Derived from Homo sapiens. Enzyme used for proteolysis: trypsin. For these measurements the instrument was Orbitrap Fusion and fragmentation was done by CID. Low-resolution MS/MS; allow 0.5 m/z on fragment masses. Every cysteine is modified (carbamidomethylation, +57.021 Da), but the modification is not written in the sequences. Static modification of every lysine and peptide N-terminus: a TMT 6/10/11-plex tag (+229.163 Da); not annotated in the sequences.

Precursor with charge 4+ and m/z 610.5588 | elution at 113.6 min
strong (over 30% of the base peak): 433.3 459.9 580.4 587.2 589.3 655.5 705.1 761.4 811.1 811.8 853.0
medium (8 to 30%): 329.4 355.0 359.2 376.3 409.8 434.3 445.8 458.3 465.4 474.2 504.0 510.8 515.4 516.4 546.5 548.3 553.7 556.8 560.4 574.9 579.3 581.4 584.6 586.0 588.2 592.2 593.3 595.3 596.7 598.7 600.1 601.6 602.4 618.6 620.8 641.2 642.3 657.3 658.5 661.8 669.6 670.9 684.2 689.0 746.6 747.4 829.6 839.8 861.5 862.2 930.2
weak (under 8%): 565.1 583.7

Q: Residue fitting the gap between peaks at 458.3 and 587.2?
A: Here the gap is 128.9, a match for glutamate (E) with its residue mass of 129.0.

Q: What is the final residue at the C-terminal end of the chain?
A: K, that is, lysine.

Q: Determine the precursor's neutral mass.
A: Mass (neutral) 2438.206 Da, computed as (m/z − 1.00728) × 4.

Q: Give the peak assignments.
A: y1 376.3 | y2 433.3 | y2+i 434.3 | b2 458.3 | b6^2 459.9 | b7^2 516.4 | y3 580.4 | y3+i 581.4 | b3 587.2 | b3+i 588.2 | y9^2 705.1 | y10^2 761.4 | b11^2 811.1 | b12-H2O^2 853.0 | b12^2 862.2

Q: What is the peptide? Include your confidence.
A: LDEPPHICWDETHFGK (firm)

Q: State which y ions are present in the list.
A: y1, y2, y3, y9 and y10.

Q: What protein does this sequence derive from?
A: Protein O-mannosyl-transferase 2 (POMT2, Q9UKY4), residues 76 to 91.

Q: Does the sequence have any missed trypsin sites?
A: There are none.

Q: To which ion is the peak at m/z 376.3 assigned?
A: m/z 376.3 is assigned as y1, that is, the last residue (K), charge 1+.